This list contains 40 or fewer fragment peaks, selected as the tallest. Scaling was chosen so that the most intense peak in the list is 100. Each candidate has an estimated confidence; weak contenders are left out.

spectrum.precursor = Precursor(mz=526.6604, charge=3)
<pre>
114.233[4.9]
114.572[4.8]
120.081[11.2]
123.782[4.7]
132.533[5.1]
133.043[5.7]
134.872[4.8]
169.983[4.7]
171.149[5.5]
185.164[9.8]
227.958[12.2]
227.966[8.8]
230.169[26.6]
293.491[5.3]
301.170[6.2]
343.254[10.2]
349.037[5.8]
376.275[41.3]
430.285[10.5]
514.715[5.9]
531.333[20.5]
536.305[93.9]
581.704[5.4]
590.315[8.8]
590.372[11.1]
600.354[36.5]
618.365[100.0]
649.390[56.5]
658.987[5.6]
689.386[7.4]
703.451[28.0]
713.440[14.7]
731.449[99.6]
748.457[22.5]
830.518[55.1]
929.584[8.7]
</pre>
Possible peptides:
#1 (tmt)-LSTSIVVLC(cam)K(tmt) - 0.99
PTMs: a TMT 6/10/11-plex tag on the N-terminus, carbamidomethylation on C9 and a TMT 6/10/11-plex tag on K10 | Elemental formula: C65[13C]8H130N14[15N]2O19S | Monoisotopic mass: 1576.9628 Da | Backbone bonds with an ion: 9 of 9 | Taxon: Drosophila melanogaster | Neutral mass: 1576.959 Da
Fragment ions:
618.365: b(4)
731.449: b(5)
536.305: y(2)
649.390: y(3)
830.518: b(6)
376.275: y(1)
600.354: b(4)-H2O
703.451: a(5)
230.169: intact tag
748.457: y(4)
531.333: b(3)
713.440: b(5)-H2O
590.372: a(4)
430.285: b(2)
343.254: b(1)
929.584: b(7)
133.043: Imm-C(cam)

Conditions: The sample comes from Drosophila melanogaster. The proteins were cleaved with trypsin. Mass spectrometer: Orbitrap Fusion. Fragmentation method: HCD.